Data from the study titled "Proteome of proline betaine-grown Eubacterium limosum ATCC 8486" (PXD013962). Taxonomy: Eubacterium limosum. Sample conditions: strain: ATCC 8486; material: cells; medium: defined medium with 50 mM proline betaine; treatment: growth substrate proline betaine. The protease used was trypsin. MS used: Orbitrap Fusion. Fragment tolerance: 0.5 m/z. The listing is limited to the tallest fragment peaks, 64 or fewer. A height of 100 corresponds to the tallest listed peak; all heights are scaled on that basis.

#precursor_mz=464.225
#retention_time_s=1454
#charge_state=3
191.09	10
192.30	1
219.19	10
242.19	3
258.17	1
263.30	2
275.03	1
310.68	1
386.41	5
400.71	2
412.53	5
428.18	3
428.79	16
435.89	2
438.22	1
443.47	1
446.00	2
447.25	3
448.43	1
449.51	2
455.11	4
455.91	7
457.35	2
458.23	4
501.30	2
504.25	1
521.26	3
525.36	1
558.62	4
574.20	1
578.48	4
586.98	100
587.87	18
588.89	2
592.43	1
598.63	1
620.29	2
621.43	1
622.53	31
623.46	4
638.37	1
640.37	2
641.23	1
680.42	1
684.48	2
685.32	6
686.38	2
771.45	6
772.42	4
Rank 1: FAGNMVMDIHQK
Confidence in the match: near certain
Cleavages seen: 5 of 11
Protein: Alanine--tRNA ligase (alaS, A0AAC9QT51)
Position in protein: 755-766
Protein's organism: Eubacterium limosum
Order not shown by the fragments: G3-N4, M7-K12
Peaks accounted for: y6 771.45; y6++ 386.41; y8++ 501.30; y10++ 586.98; y11++ 622.53; b2 219.19; b5 521.26; b6 620.29; a2 191.09